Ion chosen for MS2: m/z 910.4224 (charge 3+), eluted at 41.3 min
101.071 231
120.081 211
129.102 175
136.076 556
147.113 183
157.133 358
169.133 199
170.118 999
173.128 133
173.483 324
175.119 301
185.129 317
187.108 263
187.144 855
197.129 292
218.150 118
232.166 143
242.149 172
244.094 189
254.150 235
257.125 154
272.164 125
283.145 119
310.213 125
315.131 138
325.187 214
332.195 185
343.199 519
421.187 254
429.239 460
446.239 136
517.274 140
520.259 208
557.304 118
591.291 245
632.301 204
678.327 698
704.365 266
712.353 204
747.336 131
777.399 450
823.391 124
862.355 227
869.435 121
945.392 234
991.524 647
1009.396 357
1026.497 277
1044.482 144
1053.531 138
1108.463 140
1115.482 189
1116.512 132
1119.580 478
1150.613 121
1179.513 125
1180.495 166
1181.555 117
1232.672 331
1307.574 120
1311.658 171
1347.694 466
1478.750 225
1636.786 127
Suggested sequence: DVK[+86.0368]QFYDQALQQAVM[+15.9949]DDDANNAK, probability 90%
Elemental formula: C115H177N31O44S | Calculated mass: 2728.2286 Da | Error: +6.1 ppm | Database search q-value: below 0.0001 | Protein match: CD81 antigen (Cd81, P35762) | Species: Mus musculus | Observed mass: 2728.245 Da
Interpreted peaks:
| m/z | ion |
|---|---|
| 101.071 | immonium Q |
| 120.081 | immonium F |
| 129.102 | y1-H2O |
| 136.076 | immonium Y |
| 147.113 | y1 |
| 187.108 | a2 |
| 218.150 | y2 |
| 315.131 | int DQA |
| 332.195 | y3 |
| 429.239 | b3 |
| 446.239 | y4 |
| 517.274 | y5 |
| 557.304 | b4 |
| 591.291 | b9 2+ |
| 632.301 | y6 |
| 704.365 | b5 |
| 747.336 | y7 |
| 862.355 | y8 |
| 945.392 | y9-CH4SO |
| 1009.396 | y9 |
| 1108.463 | y10 |
| 1179.513 | y11 |
| 1181.555 | b9 |
| 1307.574 | y12 |

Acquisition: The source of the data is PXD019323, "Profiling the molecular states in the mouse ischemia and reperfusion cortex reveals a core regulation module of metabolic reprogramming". The sample was prepared from Mus musculus. Proteolysis was carried out with trypsin. Precursors were fragmented using HCD; instrument: Q Exactive Plus.